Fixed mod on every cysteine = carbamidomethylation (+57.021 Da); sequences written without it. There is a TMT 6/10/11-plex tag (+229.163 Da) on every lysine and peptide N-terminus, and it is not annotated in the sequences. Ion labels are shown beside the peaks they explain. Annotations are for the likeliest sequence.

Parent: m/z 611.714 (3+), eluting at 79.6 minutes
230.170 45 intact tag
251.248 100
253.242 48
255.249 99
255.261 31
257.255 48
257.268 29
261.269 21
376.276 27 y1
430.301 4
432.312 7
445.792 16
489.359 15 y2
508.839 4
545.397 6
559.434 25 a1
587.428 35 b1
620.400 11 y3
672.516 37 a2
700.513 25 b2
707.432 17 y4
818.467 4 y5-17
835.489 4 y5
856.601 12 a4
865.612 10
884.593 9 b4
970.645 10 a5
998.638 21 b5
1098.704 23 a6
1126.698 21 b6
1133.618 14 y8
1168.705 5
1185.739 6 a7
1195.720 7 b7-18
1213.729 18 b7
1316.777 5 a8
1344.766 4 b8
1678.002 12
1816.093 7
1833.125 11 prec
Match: KLPSNQSMIK - almost certain
Mods: only the fixed ones | Matched intensity: 48% | Bonds covered: 8 of 9 | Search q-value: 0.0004 | Neutral mass: 1832.120 Da | Order not shown by the fragments: P3-S4

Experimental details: The sample was taken from Cyprinodon variegatus. The sample: run type: fraction series; material: liver; sex: male; TMT mix: 5 ethinyl estradiol 100 ng/L pools and 5 solvent control (DMSO) pools; time: 7 days exposure. Protease used: trypsin. MS used: LTQ Orbitrap Elite.